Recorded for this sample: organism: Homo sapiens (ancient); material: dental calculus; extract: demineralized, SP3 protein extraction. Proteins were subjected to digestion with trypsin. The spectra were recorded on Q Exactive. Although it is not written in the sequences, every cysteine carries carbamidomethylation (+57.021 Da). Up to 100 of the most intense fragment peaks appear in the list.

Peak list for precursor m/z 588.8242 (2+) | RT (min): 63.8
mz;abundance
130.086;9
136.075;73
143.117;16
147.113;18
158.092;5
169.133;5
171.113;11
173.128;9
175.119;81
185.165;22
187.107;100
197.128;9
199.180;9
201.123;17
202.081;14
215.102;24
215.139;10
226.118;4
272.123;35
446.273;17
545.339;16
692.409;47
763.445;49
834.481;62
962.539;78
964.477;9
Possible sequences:
1. DVGAAAFVTAVR, confident, 99%
Precursor error: +3.4 ppm
Explained intensity: 76%
Backbone bonds with an ion: 8 of 11
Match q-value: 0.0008
Explained peaks: 143.117 AV-CO internal; 158.092 y(1)-NH3; 171.113 AV internal; 173.128 VT-CO internal; 175.119 y(1); 187.107 a(2); 201.123 VT internal; 215.102 b(2); 272.123 b(3); 446.273 y(4); 545.339 y(5); 692.409 y(6); 763.445 y(7); 834.481 y(8); 962.539 y(10)